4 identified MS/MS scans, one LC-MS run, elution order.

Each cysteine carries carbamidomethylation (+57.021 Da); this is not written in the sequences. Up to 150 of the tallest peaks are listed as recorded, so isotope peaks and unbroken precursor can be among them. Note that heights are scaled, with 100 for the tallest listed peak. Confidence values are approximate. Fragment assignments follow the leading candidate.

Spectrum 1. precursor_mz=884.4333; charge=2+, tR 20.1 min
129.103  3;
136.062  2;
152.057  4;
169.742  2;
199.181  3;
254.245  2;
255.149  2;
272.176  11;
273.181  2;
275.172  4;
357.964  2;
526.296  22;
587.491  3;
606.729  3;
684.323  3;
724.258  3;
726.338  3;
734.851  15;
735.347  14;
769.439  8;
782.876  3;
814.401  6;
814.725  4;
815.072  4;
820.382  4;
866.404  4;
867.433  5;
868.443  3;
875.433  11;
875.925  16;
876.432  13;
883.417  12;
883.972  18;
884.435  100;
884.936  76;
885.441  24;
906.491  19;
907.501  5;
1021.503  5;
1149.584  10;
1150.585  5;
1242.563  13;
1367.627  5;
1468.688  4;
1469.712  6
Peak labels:
- y1-H2O, 129.103
- a2, 272.176
- a2 13C, 273.181
- y5, 526.296
- y12^2, 684.323
- y13-NH3^2, 726.338
- y13^2, 734.851
- y13^2 13C, 735.347
- y7, 769.439
- b13^2, 782.876
- prec-H2O^2, 875.433
- prec-NH3^2, 875.925
- prec-NH3^2 13C, 876.432
- prec^2, 884.435
- prec^2 13C, 884.936
- prec^2 13C2, 885.441
- y8, 906.491
- y8 13C, 907.501
- y9, 1021.503
- y10, 1149.584
- y10 13C, 1150.585
- b10, 1242.563
- y12, 1367.627
- y13, 1468.688
ID: WLTSMQDHSRPPQGK, high, 99%
Modified residues: none; Elemental formula: C76H118N24O23S; Bonds covered: 8 of 14

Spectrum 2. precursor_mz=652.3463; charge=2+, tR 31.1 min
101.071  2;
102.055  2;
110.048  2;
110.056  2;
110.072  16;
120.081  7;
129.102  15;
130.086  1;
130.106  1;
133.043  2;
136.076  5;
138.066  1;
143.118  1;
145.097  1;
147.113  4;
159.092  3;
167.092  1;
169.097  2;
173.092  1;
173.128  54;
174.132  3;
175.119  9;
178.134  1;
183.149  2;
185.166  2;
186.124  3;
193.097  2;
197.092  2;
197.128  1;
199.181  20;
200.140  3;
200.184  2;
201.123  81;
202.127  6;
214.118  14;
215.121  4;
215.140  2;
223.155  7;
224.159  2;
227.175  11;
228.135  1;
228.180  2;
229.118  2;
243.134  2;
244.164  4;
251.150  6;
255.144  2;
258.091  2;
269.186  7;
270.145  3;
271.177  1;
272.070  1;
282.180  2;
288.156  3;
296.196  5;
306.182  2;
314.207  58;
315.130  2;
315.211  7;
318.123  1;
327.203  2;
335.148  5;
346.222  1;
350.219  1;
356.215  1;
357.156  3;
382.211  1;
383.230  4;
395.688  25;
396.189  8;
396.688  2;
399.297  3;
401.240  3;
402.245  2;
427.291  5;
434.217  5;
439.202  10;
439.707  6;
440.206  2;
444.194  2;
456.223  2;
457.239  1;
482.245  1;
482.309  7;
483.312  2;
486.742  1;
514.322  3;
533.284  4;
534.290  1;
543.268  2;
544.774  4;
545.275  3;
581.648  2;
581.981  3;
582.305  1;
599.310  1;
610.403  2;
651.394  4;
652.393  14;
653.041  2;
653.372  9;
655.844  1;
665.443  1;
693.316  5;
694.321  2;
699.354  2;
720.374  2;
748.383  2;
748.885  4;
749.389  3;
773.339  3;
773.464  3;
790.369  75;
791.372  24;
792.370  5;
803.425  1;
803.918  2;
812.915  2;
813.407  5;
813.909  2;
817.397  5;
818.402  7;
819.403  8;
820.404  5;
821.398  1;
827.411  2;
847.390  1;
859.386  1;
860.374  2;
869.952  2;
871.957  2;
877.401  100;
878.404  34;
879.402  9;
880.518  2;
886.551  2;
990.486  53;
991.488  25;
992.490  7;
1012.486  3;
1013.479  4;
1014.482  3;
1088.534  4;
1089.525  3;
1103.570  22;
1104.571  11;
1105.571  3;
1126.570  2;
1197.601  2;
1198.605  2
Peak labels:
- immonium C(cam), 133.043
- a2, 173.128
- a2 13C, 174.132
- y1, 175.119
- internal II-CO, 199.181
- internal II-CO 13C, 200.184
- b2, 201.123
- b2 13C, 202.127
- internal II, 227.175
- internal II 13C, 228.180
- internal PC, 258.091
- b3-H2O, 296.196
- b3, 314.207
- b3 13C, 315.211
- y2-NH3, 318.123
- y2, 335.148
- internal PCV, 357.156
- y6^2, 395.688
- y6^2 13C, 396.189
- y6^2 13C2, 396.688
- a4, 399.297
- b4, 427.291
- y3, 434.217
- y7^2, 439.202
- y7^2 13C, 439.707
- y7^2 13C2, 440.206
- internal SPCV, 444.194
- internal PCVV, 456.223
- y8-H2O^2, 486.742
- b5, 514.322
- y4, 533.284
- y4 13C, 534.290
- y5, 693.316
- y5 13C, 694.321
- y6-NH3, 773.339
- y6, 790.369
- y6 13C, 791.372
- y6 13C2, 792.370
- y7-H2O, 859.386
- y7-NH3, 860.374
- y7, 877.401
- y7 13C, 878.404
- y7 13C2, 879.402
- y8, 990.486
- y8 13C, 991.488
- y8 13C2, 992.490
- y9, 1103.570
- y9 13C, 1104.571
- y9 13C2, 1105.571
ID: SIIISPCVVCR, high, 99%
Modified residues: only the fixed ones; Elemental formula: C55H98N16O16S2; Bonds covered: 9 of 10
Probable co-eluting peptide: VLHGEQYLELYKPLPR/3 at m/z 652.36, with b3 350.219, y4 482.309, y5 610.403, y6 773.464, y7 886.551

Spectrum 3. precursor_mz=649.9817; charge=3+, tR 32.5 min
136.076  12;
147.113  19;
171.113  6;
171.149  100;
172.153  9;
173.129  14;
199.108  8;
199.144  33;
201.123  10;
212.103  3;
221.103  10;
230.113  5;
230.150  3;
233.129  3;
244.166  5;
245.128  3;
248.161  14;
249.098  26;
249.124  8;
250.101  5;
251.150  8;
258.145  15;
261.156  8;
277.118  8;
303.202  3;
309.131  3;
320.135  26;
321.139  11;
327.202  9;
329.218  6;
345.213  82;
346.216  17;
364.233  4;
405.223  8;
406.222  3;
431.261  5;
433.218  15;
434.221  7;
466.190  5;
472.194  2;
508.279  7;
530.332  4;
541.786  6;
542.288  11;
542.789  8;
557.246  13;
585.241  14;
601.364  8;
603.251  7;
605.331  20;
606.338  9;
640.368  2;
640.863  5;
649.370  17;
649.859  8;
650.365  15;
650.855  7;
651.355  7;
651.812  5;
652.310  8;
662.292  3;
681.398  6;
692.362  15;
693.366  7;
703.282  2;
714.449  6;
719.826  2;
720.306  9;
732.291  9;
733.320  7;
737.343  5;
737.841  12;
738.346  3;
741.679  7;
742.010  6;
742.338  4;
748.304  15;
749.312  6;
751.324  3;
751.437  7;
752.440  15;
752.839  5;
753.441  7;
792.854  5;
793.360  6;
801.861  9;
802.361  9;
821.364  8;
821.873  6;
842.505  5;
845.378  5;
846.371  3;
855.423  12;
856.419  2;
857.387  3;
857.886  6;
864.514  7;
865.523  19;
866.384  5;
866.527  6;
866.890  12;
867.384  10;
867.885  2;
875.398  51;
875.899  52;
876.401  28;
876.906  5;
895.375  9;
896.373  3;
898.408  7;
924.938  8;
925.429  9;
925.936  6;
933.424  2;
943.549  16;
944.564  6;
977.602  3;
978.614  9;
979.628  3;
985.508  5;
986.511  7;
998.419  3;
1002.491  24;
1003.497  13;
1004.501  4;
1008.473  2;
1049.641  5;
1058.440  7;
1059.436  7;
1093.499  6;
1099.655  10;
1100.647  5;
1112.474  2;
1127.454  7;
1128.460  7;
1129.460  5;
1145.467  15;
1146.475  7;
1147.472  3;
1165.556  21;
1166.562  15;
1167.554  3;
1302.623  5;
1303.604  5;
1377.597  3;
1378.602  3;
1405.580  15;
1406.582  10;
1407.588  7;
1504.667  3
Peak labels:
- immonium Y, 136.076
- y1, 147.113
- internal PT-CO, 171.113
- a2, 171.149
- a2 13C, 172.153
- internal PT, 199.108
- b2, 199.144
- y2-H2O, 230.150
- y2, 248.161
- internal FE-CO, 249.124
- internal FE, 277.118
- internal GNH, 309.131
- y3-H2O, 327.202
- y3, 345.213
- y3 13C, 346.216
- internal GNHY, 472.194
- y4, 508.279
- y5, 605.331
- y5 13C, 606.338
- y10^2, 651.812
- y6, 692.362
- y6 13C, 693.366
- y12^2, 737.343
- y13-H2O^2, 792.854
- b13-H2O^2, 793.360
- y13^2, 801.861
- y13^2 13C, 802.361
- y7, 855.423
- y7 13C, 856.419
- y14-NH3^2, 866.890
- y14-NH3^2 13C, 867.384
- y14-NH3^2 13C2, 867.885
- y14^2, 875.398
- y14^2 13C, 875.899
- y14^2 13C2, 876.401
- y14^2 13C3, 876.906
- y15^2, 924.938
- y8, 1002.491
- y8 13C, 1003.497
- y8 13C2, 1004.501
- y9, 1165.556
- y9 13C, 1166.562
- y10, 1302.623
ID: VVFEGNHYFYSPYPTK, high, 99%
Modified residues: none; Elemental formula: C95H126N20O25; Bonds covered: 14 of 15

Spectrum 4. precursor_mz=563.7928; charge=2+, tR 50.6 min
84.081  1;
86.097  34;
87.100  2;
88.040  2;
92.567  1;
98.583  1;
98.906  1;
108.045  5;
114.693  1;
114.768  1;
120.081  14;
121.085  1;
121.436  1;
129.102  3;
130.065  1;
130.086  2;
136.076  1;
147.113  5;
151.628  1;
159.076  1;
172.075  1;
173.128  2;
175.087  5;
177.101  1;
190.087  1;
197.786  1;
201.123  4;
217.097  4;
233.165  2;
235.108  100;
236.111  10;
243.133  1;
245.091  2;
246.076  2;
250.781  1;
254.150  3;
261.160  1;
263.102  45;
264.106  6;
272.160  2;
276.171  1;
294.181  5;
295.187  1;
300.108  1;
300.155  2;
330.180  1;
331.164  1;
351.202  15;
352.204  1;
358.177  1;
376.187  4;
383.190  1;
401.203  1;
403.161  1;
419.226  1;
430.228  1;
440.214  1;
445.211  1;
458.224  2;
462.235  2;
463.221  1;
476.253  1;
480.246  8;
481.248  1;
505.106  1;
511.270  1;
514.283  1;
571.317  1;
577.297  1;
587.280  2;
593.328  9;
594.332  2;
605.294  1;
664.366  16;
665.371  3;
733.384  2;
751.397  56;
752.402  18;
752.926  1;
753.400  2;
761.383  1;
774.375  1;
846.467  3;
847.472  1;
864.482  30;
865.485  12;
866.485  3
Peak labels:
- immonium K-NH3, 84.081
- immonium L/I, 86.097
- immonium L/I 13C, 87.100
- a1, 88.040
- immonium F, 120.081
- immonium F 13C, 121.085
- y1-H2O, 129.102
- y1-NH3, 130.086
- y1, 147.113
- internal SA, 159.076
- internal LS-CO, 173.128
- internal LS, 201.123
- internal FL-CO, 233.165
- a2, 235.108
- a2 13C, 236.111
- internal LE, 243.133
- b2-H2O, 245.091
- internal LSA-H2O, 254.150
- internal FL, 261.160
- b2, 263.102
- b2 13C, 264.106
- internal LSA, 272.160
- y2-H2O, 276.171
- y2, 294.181
- y2 13C, 295.187
- internal LEG, 300.155
- y3, 351.202
- y3 13C, 352.204
- b3-H2O, 358.177
- b3, 376.187
- internal SALE, 401.203
- internal FLSA, 419.226
- b4-H2O, 445.211
- y4-H2O, 462.235
- b4, 463.221
- y4, 480.246
- y4 13C, 481.248
- y5, 593.328
- y5 13C, 594.332
- y6, 664.366
- y6 13C, 665.371
- y7-H2O, 733.384
- y7, 751.397
- y7 13C, 752.402
- y7 13C2, 753.400
- y8-H2O, 846.467
- y8-H2O 13C, 847.472
- y8, 864.482
- y8 13C, 865.485
- y8 13C2, 866.485
ID: DFLSALEGFK, high, 99%
Modified residues: none; Elemental formula: C53H79N11O16; Bonds covered: 8 of 9

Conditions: Derived from Homo sapiens. Sample details: run type: fraction series; strain: Hep3B; material: cells; health: hepatocellular carcinoma; method: Q Exactive, data-dependent LC-MS/MS; fraction: fraction 12. These are HCD spectra.